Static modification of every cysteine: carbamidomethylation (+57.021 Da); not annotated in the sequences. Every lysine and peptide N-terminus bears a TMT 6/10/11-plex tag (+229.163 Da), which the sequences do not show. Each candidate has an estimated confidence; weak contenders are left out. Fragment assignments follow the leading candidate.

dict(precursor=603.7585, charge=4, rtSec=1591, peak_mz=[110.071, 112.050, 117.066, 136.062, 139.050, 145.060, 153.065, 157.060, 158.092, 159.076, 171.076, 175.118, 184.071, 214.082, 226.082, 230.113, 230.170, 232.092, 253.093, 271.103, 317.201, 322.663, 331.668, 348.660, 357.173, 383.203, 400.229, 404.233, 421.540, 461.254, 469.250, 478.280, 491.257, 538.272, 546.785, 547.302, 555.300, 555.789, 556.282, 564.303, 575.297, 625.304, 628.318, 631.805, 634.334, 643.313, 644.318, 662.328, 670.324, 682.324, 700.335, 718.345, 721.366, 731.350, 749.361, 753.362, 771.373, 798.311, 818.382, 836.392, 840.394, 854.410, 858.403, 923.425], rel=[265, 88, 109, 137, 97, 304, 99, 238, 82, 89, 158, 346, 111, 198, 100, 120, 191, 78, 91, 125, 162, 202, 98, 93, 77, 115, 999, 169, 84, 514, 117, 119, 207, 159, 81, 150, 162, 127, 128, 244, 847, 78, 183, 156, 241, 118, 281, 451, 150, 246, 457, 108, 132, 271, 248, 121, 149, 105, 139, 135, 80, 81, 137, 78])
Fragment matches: {"int SG-CO": 117.07, "int SG": 145.06, "y1-NH3": 158.09, "int SA": 159.08, "y1": 175.12, "int SSG-H2O": 214.08, "intact tag": 230.17, "int SSG": 232.09, "b1": 317.20, "y4-NH3": 383.20, "y4": 400.23, "b2": 404.23, "b3": 461.25, "y5-H3PO4": 469.25, "a4": 547.30, "y6-H3PO4": 556.28, "b4": 575.30, "a5": 634.33, "y7-H3PO4": 643.31, "b5-H2O": 644.32, "b5": 662.33, "y8-H3PO4": 700.34, "a6": 721.37, "b6-H2O": 731.35, "b6": 749.36, "y9-H3PO4": 771.37, "y8": 798.31, "b7-H2O": 818.38, "b7": 836.39, "y10-H3PO4": 858.40, "b8": 923.43}
Matches:
- SSGNSSSSGSGSGSTSAGSSS(ph)PGAR (0.95)
Calculated mass: 2411.0037 Da | Precursor mass error: +0.5 ppm | Source protein: Aspartyl/asparaginyl beta-hydroxylase (ASPH, Q12797) | Position in protein: 9-33 | Organism: Homo sapiens | Neutral mass: 2411.005 Da | Residues whose order the peaks leave open: G9-A17, G18-S21, P22-A24

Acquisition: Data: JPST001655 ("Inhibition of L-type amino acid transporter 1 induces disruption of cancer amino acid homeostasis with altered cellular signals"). The sample was prepared from Homo sapiens. The sample: material: biliary tract cancer cells; strain: KKU-100; time: 15 min; extract: Fe(III)-IMAC phosphopeptide enrichment. Proteolytic enzyme: trypsin. The data come from Q Exactive.